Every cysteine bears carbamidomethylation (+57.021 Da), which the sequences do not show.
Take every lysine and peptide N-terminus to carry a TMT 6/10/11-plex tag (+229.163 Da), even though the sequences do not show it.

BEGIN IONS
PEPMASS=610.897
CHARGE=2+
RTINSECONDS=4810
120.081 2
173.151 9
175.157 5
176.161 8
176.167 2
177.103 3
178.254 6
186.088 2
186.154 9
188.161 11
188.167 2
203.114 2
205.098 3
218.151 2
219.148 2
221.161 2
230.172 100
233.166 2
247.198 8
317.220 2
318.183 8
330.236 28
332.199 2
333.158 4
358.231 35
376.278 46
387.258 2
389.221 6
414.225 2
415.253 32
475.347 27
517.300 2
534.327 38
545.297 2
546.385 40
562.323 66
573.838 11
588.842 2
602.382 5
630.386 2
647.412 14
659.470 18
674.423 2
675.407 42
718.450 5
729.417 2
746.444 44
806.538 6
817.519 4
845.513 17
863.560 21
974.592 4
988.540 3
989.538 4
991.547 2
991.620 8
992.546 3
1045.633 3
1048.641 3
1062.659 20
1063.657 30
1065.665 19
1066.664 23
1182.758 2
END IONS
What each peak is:
  230.17 cleaved tag
  562.32 b3
  376.28 y1
  746.44 b5
  675.41 b4
  546.39 y3
  534.33 a3
  358.23 b1
  415.25 b2
  330.24 y4++
  475.35 y2
  863.56 y6
  659.47 y4
  845.51 b6
  647.41 a4
  318.18 int. GFI
  806.54 y5
  389.22 int. GFIA
  718.45 a5
  602.38 prec-NH3++
  817.52 a6
  205.10 int. GF
  177.10 int. GF-CO
  387.26 a2
  120.08 Imm-F
  729.42 b5-NH3
  545.30 b3-NH3
  332.20 int. FIA
What it could be: {"QGFIAVK": "confident"}
Mods: only the fixed ones; Chemical formula: C52[13C]8H99N11[15N]2O13; Share of listed intensity explained: 73%; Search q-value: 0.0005; Protein's organism: Desulfitobacterium hafniense; Precursor neutral mass: 1219.779 Da; Stretches of unproven order: none

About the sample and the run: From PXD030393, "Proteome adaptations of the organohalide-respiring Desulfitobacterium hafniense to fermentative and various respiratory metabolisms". The sample was obtained from Desulfitobacterium hafniense DCB-2. Sample conditions: strain: DCB-2; material: cells; extract: OFF-Gel peptide fraction; fraction: 12. Protease: trypsin. Spectra from Orbitrap Fusion Lumos, fragmentation method HCD.